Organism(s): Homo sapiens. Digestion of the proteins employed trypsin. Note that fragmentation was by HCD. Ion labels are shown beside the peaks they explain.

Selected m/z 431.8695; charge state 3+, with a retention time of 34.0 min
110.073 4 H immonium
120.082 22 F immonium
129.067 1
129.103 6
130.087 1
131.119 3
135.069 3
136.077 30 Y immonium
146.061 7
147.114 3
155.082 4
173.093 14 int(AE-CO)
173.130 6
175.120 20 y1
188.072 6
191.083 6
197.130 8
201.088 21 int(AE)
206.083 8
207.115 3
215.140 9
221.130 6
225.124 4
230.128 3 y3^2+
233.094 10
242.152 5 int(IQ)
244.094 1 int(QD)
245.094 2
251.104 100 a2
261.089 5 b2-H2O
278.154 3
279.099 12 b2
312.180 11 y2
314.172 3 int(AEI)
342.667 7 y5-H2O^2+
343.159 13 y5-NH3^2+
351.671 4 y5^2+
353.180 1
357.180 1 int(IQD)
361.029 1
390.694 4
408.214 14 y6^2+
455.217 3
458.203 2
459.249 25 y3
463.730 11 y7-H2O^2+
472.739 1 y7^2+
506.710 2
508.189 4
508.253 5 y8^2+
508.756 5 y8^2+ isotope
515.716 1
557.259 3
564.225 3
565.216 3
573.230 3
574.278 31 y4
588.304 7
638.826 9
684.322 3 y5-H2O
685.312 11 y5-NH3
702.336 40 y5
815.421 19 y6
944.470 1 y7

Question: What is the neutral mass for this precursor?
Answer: The expression (m/z − 1.00728) × 3 evaluates to 1292.587 Da.

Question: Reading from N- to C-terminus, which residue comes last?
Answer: Arginine, i.e. R.

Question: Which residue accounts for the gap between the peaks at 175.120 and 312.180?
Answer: The spacing of 137.060 matches histidine (H), whose residue mass is 137.059.

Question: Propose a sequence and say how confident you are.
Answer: DYAEIQDFHR
P(correct): 99%

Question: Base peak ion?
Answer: You are looking at a2 at m/z 251.104, which corresponds to the first 2 residues (DY), charge 1+, minus CO.

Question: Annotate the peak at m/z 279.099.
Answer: m/z 279.099 is b2: the first 2 residues (DY), charge 1+.

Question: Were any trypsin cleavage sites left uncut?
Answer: No missed sites.

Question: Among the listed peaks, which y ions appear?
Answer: y1, y2, y3, y4, y5, y6, y7 and y8.